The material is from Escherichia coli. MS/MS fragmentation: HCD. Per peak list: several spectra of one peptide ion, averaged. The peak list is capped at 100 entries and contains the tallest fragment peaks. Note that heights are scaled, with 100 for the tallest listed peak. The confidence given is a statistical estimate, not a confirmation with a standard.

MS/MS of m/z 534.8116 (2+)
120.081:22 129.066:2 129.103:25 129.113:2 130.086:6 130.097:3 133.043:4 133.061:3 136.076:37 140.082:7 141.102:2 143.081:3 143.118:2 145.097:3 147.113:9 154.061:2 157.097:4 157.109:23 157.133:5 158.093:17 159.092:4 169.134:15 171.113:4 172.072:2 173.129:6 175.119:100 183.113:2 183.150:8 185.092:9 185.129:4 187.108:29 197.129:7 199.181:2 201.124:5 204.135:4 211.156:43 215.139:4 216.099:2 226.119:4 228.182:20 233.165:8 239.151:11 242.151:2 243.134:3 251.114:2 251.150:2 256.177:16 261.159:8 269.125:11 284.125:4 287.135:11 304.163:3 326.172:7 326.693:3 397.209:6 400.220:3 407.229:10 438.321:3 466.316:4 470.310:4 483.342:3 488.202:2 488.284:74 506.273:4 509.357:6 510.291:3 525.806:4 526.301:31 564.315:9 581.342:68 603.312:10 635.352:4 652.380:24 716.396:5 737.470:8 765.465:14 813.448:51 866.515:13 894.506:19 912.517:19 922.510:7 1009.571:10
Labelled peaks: {"129.113": "a1+", "157.109": "y1-H2O+", "157.133": "AL-CO internal", "158.093": "y1-NH3+", "169.134": "VP-CO internal", "175.119": "y1+", "185.129": "AL internal", "197.129": "VP internal", "215.139": "LE-CO internal", "228.182": "a2+", "239.151": "b2-NH3+", "243.134": "LE internal", "256.177": "b2+", "287.135": "y2-NH3+", "304.163": "y2+", "326.172": "PLD internal", "326.693": "b6++", "397.209": "PLDA internal", "400.220": "y3-NH3+", "407.229": "y7++", "438.321": "a4+", "466.316": "b4+", "488.284": "y4+", "510.291": "PLDAL internal", "525.806": "p-H2O++", "526.301": "p-NH3++", "564.315": "b5-NH3+", "581.342": "b5+", "603.312": "y5+", "635.352": "b6-NH3+", "652.380": "b6+", "716.396": "y6+", "737.470": "a7+", "765.465": "b7+", "813.448": "y7+", "866.515": "a8+", "894.506": "b8+", "912.517": "y8+"}
Candidates, best first:
1. RVPLDALER (prob. 0.99)
Modifications: none
Molecular formula: C46H81N15O14
Order taken from the database: none